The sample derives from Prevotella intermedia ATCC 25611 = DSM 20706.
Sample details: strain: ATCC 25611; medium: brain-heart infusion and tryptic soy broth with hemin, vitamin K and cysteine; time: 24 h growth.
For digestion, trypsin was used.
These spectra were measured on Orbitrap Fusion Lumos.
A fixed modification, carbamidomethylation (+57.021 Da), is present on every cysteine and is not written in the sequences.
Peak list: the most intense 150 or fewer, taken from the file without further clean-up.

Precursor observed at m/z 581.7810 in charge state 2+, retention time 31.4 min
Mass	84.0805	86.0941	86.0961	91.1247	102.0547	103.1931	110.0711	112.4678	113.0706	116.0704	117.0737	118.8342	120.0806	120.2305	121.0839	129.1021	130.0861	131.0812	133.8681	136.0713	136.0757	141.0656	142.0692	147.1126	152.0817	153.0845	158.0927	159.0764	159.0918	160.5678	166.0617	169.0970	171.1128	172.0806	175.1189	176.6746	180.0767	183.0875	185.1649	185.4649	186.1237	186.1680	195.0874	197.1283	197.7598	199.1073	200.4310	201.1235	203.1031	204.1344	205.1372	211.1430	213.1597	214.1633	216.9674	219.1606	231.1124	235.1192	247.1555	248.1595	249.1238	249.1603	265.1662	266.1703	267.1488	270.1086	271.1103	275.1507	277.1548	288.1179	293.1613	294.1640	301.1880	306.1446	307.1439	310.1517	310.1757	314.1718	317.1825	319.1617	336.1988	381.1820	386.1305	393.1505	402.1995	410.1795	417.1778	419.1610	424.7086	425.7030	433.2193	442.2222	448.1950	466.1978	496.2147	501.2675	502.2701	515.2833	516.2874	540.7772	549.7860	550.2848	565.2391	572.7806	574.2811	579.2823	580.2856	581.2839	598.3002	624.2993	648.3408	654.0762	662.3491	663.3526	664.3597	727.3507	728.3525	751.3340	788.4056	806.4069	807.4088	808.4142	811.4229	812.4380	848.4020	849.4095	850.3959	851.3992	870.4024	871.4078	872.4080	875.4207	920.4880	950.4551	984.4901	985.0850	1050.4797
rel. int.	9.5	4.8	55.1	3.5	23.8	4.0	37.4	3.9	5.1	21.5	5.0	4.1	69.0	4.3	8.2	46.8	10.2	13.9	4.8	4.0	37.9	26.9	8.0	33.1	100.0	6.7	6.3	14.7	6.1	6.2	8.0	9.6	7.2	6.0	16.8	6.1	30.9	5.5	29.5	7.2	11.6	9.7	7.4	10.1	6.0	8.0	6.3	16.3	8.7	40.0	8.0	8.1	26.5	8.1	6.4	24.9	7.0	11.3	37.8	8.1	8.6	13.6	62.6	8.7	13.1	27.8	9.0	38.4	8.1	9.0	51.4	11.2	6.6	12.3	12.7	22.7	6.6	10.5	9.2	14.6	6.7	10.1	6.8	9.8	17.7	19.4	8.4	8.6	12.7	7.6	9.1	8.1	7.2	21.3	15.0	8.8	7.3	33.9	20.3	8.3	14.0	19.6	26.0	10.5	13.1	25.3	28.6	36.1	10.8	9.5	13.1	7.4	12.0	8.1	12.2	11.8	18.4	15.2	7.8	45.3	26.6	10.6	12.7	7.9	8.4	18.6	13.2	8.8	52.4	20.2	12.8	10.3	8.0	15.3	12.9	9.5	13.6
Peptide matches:
* [Acetyl]-HISAFVM[Oxidation]DGK: 0.80
Peaks accounted for: 84.0805 imm K-NH3, 86.0961 imm L/I, 110.0711 imm H, 120.0806 imm F, 121.0839 imm F+i, 129.1021 y1-H2O, 130.0861 y1-NH3, 147.1126 y1, 152.0817 a1, 153.0845 a1+i, 180.0767 b1, 186.1237 y2-H2O, 204.1344 y2, 205.1372 y2+i, 265.1662 a2, 266.1703 a2+i, 275.1507 b2-H2O, 293.1613 b2, 294.1640 b2+i, 306.1446 internal SAF, 319.1617 y3, 402.1995 y4-CH4SO, 419.1610 internal VM[Oxidation]DG, 433.2193 b4-H2O, 466.1978 y4, 501.2675 y5-CH4SO, 549.7860 parent-CH4SO²⁺, 572.7806 parent-H2O²⁺, 598.3002 b5, 806.4069 y8-CH4SO, 807.4088 y8-CH4SO+i, 808.4142 y8-CH4SO+2i, 870.4024 y8, 871.4078 y8+i, 872.4080 y8+2i